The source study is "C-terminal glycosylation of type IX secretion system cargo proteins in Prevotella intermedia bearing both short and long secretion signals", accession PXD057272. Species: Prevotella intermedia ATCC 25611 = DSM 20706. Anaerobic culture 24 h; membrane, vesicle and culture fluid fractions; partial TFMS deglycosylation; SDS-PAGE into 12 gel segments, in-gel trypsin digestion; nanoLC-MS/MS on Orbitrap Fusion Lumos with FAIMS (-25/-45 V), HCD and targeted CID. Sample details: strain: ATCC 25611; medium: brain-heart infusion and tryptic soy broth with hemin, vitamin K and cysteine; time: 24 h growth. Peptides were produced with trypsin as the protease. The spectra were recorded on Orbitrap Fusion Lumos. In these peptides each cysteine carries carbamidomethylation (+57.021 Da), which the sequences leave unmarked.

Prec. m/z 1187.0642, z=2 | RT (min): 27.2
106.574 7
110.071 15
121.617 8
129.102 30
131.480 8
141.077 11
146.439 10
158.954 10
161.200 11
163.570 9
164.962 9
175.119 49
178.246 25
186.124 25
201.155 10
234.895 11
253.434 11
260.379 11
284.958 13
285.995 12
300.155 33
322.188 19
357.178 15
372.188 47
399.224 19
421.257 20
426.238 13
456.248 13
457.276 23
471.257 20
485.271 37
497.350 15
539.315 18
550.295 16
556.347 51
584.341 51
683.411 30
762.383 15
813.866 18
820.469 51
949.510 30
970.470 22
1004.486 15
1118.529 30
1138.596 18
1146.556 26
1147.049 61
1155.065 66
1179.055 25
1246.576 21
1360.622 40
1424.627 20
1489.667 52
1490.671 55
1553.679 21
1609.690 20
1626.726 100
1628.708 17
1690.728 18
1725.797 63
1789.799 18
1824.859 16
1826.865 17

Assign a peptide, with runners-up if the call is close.
GKADIVVHENQNNQM[+15.9949]EEVFR
Conf.: 99%

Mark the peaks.
y1 +R (175.119), y2 +F (322.188), y3 +V (421.257), y4 +E (550.295), y11 (1424.627), y12 +E (1553.679), y13 +H (1690.728), y14 +V (1789.799), b2 +GK (186.124), b4 +AD (372.188), b5 +I (485.271), b6 +V (584.341), b7 +V (683.411), b8 +H (820.469), b9 +E (949.510), y6-CH4SO (762.383), y8-CH4SO (1004.486), y9-CH4SO (1118.529), y10-CH4SO (1246.576), y11-CH4SO (1360.622), y12-CH4SO (1489.667), y13-CH4SO (1626.726), y14-CH4SO (1725.797), y15-CH4SO (1824.859), a5 (457.276), a6 (556.347), p-CH4SO 2+ (1155.065), internal ADI (300.155), internal ADIV (399.224), immonium H (110.071), y12-CH4SO 13C (1490.671)

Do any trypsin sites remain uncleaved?
Uncut after K2; total 1.

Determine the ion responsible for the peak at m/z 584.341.
m/z 584.341 is assigned as b6, that is, the first 6 residues (GKADIV), charge 1+.

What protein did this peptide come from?
non-specific protein-tyrosine kinase (CTM58_01375, A0A2M8TSF7), residues 566 to 585; it is shared, with other genes numbering 13.